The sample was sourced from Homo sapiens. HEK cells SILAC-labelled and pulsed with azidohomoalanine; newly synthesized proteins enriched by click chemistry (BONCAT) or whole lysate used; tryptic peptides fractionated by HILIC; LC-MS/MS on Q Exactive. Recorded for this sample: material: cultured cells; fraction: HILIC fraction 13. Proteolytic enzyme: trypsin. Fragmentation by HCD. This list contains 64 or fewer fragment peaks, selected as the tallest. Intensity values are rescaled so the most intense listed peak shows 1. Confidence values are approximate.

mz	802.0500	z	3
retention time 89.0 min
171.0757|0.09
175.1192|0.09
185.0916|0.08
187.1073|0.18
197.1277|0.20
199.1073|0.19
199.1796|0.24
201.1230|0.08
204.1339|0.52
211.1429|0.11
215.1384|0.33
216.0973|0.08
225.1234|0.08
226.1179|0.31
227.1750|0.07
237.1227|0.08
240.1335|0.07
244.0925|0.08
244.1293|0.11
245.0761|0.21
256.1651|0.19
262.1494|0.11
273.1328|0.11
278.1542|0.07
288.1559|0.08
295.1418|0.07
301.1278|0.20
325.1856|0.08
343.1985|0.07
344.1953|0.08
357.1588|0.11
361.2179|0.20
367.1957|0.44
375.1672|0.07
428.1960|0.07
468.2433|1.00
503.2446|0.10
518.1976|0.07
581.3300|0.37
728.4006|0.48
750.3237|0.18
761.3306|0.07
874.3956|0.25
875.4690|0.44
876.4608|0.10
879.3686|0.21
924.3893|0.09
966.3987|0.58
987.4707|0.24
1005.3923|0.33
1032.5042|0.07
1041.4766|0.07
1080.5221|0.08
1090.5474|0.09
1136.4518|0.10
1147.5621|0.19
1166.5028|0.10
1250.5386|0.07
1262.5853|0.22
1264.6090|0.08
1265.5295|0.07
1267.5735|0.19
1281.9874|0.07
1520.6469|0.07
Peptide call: GVVSMANNGPNTN[Deamidated]GSQFFITYGK
Match confidence: 0.80
Other contenders: GVVSMANNGPNTNGSQFFITYGK with an M+1 precursor 0.15
Either deamidation, or the instrument picked a heavier isotope.
Species: Homo sapiens
Precursor neutral mass: 2403.128 Da
Annotated peaks, taking the likeliest candidate:
- y2, 204.1339
- y3, 367.1957
- y4, 468.2433
- y5, 581.3300
- y6, 728.4006
- y7, 875.4690
- y9, 1090.5474
- y10, 1147.5621
- y11, 1262.5853
- b3, 256.1651
- b4, 343.1985
- b11, 1041.4766
- y2-NH3, 187.1073
- b4-H2O, 325.1856